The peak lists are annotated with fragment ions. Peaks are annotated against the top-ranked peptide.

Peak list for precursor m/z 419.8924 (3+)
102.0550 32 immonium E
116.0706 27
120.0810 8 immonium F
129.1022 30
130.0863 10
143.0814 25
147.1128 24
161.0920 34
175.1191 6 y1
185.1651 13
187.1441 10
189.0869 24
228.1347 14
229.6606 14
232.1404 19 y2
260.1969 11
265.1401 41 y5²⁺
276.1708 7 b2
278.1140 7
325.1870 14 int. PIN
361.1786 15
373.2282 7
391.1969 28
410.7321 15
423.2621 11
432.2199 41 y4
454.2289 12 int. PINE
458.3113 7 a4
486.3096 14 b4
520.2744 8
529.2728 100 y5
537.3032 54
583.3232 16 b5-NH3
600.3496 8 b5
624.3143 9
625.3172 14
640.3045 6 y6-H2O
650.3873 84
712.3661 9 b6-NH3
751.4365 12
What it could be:
1) KFPINEPAEGR (0.99)
Calculated monoisotopic mass: 1256.6513 Da | Intensity explained: 41% | Bonds covered: 7 of 10 | From protein: 4-hydroxyphenylpyruvate dioxygenase (Celly_1077, F0REV1) | Position in protein: 240-250 | Protein's organism: Cellulophaga lytica | Measured neutral mass: 1256.655 Da | Cleavage: one end was not made by the enzyme | Stretches of unproven order: K1-F2, P3-I4, A8-E9

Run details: Organisms in this study: Cellulophaga lytica and Pseudosulfitobacter pseudonitzschiae. The study examines how coculture on agar affects the proteomes of the marine bacteria Pseudosulfitobacter pseudonitzschiae SW and Cellulophaga lytica PlyA2, which interact through microbial hitchhiking. Monocultures of each strain and cocultures were grown on rich marine agar, with four biological replicate plates per condition, and analysed by label-free shotgun proteomics. The sample: material: cells from agar colonies; medium: RMAR agar (1.2% agar). Proteins were subjected to digestion with trypsin. The spectra come from Orbitrap Exploris 480, and fragmentation was by HCD.